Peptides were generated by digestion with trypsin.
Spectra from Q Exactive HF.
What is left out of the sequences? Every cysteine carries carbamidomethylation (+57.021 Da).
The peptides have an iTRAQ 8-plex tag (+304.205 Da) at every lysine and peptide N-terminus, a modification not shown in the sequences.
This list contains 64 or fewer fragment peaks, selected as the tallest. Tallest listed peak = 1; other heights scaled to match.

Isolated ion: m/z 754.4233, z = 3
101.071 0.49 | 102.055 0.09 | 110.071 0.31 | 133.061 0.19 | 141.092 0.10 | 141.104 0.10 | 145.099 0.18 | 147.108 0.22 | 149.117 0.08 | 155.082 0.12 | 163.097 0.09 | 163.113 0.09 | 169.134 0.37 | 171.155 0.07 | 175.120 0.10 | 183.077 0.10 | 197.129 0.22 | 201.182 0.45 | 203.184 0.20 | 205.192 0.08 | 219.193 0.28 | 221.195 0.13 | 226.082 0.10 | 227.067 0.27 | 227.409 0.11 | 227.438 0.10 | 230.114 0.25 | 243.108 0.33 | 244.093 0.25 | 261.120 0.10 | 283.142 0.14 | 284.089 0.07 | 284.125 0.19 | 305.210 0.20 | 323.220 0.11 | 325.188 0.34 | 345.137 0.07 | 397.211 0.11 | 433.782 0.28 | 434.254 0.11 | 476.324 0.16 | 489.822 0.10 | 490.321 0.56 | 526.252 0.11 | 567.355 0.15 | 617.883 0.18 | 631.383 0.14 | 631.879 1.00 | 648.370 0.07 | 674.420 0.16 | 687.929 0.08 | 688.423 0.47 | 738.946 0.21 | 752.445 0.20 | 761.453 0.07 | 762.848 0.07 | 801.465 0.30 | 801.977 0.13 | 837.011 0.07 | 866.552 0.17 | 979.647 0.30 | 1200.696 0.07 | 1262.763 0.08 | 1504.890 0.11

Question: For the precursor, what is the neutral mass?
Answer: 2260.248 Da, calculated as (m/z − 1.00728) × 3.

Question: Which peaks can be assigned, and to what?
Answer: 133.061 [y(1) +N], 261.120 [y(2) +Q], 434.254 [b(1) +E], 866.552 [b(2) +K], 433.782 [b(2)++], 979.647 [b(3) +L], 490.321 [b(3)++], 567.355 [b(5)++ +PG], 1262.763 [b(6) +E], 631.879 [b(6)++], 688.423 [b(7)++ +L], 1504.890 [b(8) +E], 801.465 [b(9)++ +P], 243.108 [y(2)-H2O], 244.093 [y(2)-NH3], 345.137 [y(3)-NH3], 284.125 [PGE internal], 325.188 [PVQ internal], 526.252 [PGELE internal], 101.071 [imm(Q)], 102.055 [imm(E)], 305.210 [tag ion]

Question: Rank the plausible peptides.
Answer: EKLPGELEPVQATQN (0.99)

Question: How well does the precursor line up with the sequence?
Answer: Theoretical m/z = 754.4248, thus error = -1.9 ppm.

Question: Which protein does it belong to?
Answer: Eukaryotic translation initiation factor 3 subunit G (EIF3G, A0A452DPH5), residues 194 to 208.

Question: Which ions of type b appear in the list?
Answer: b1, b2, b3, b5, b6, b7, b8 and b9.